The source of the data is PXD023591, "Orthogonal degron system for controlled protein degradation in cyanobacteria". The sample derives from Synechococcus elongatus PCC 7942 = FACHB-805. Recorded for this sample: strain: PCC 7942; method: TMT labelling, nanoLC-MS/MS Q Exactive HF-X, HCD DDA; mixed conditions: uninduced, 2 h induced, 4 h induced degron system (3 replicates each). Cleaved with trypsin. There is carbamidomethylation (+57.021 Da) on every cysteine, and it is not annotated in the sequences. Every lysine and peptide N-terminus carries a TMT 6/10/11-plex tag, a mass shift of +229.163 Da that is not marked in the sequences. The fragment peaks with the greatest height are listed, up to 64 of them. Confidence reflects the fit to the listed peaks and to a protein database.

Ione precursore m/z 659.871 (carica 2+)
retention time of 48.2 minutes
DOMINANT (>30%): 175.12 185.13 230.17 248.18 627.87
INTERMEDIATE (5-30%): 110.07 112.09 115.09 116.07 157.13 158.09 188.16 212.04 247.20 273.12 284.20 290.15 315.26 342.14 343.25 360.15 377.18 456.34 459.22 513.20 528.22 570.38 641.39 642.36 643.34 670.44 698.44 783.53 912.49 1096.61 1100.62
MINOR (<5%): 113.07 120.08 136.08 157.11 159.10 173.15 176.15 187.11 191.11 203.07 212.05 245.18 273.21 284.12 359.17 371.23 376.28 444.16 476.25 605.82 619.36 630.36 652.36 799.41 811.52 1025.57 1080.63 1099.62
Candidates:
* LLNQIM(+15.99)ADR: secure
Modifications: oxidation on M6 | Molecular formula: C53[13C]4H100N15[15N]O17S | Intensity explained: 50% | Backbone bonds with an ion: 7 of 8 | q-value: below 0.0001 | Protein: ATP-dependent Clp protease proteolytic subunit 3 (clpP3, Q9L4P3) | Position in protein: 153-161 | Species: Synechococcus elongatus | Residues the ladder does not order: M6-A7
Annotated peaks: immonium R-NH3 (112.09) | y1-H2O (157.11) | y1-NH3 (158.09) | y1 (175.12) | whole tag (230.17) | y2-NH3 (273.12) | y2 (290.15) | a1 (315.26) | b1 (343.25) | b2 (456.34) | b3 (570.38) | precursor-CH4SO++ (627.87) | a4 (670.44) | b4 (698.44) | a5 (783.53) | y7-CH4SO (799.41) | b5 (811.52) | y8-CH4SO (912.49) | b8-CH4SO (1080.63)